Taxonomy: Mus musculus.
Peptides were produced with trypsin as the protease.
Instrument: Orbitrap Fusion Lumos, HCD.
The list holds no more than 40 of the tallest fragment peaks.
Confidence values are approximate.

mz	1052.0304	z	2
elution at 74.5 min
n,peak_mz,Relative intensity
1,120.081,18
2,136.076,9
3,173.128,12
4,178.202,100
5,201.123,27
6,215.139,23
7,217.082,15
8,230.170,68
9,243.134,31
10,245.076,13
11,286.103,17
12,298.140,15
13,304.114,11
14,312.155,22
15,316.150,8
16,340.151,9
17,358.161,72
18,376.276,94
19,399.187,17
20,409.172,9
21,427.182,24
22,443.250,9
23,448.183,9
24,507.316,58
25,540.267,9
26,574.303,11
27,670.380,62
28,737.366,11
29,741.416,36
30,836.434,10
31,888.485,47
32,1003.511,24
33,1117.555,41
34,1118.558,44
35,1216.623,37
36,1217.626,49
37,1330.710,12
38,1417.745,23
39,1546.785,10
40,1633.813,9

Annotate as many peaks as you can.
- 376.276: y1 +K(tmt)
- 507.316: y2 +M
- 670.380: y3 +Y
- 741.416: y4 +A
- 888.485: y5 +F
- 1003.511: y6 +D
- 1117.555: y7 +N
- 1216.623: y8 +V
- 243.134: b2 +LE
- 358.161: b3 +D
- 340.151: b3-H2O
- 540.267: b5-H2O
- 215.139: a2
- 173.128: internal LS-CO
- 201.123: internal LS
- 217.082: internal SE
- 245.076: internal ED
- 286.103: internal SES-H2O
- 298.140: internal DLS-H2O
- 304.114: internal SES
- 316.150: internal DLS
- 448.183: internal NDFA
- 120.081: imm. F
- 136.076: imm. Y
- 230.170: whole tag
- 1118.558: y7 M+1
- 1217.626: y8 M+1

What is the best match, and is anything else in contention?
LEDLSESIVNDFAYMK(tmt)
ID confidence: high
Also possible: none

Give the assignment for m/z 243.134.
m/z 243.134 is labelled b2, which refers to the first 2 residues (LE), charge 1+.

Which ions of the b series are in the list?
b2 and b3.

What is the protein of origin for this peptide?
Transmembrane emp24 domain-containing protein 10 (Tmed10, Q9D1D4), residues 154 to 169.